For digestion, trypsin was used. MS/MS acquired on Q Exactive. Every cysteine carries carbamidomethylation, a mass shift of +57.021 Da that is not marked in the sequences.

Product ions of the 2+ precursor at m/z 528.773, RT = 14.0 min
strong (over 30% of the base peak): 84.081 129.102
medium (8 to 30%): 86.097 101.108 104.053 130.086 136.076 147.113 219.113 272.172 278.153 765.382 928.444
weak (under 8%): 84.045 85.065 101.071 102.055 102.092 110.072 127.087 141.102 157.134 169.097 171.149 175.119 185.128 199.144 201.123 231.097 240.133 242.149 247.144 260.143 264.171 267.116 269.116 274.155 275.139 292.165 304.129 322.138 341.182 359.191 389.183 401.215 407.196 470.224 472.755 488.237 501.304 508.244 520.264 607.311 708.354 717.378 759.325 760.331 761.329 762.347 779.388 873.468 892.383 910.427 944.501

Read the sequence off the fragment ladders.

Precursor neutral mass is 1055.531 Da (m/z 528.773, charge state 2+).

y ions: C-terminus first, starting mass water plus a proton (19.018):
y1 147.113: +128.095 = K
y2 278.153: +131.040 = M
y3 407.196: +129.043 = E
y4 508.244: +101.048 = T
y5 607.311: +99.067 = V
y6 708.354: +101.043 = T
y7 765.382: +57.028 = G
y8 928.444: +163.062 = Y
Interval from the last y ion to the full peptide (MH+): 128.09 = K

b series, read from the N-terminus, starting from a proton (1.007):
b2 292.165: +291.158 = a gap that could be K + Y
b ion 779.388: +487.223 = residues left unassigned
b ion 910.427: +131.039 = M
MH+ - H2O - last b ion: 128.10 = K

Result: KYGTVTEMK, 1055.532 Da (calculated).

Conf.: secure, 99%
Fragment assignments:
mz,ion
84.05,Imm-E-H2O
84.08,Imm-K-NH3
101.11,a1
102.06,Imm-E
104.05,Imm-M
129.10,y1-H2O
130.09,y1-NH3
136.08,Imm-Y
147.11,y1
260.14,y2-H2O
264.17,a2
274.16,b2-H2O
275.14,b2-NH3
278.15,y2
292.17,b2
304.13,int(YGT-H2O)
322.14,int(YGT)
359.19,int(GTVT)
389.18,y3-H2O
407.20,y3
508.24,y4
520.26,parent-NH3++
607.31,y5
708.35,y6
765.38,y7
779.39,b7
910.43,b8
928.44,y8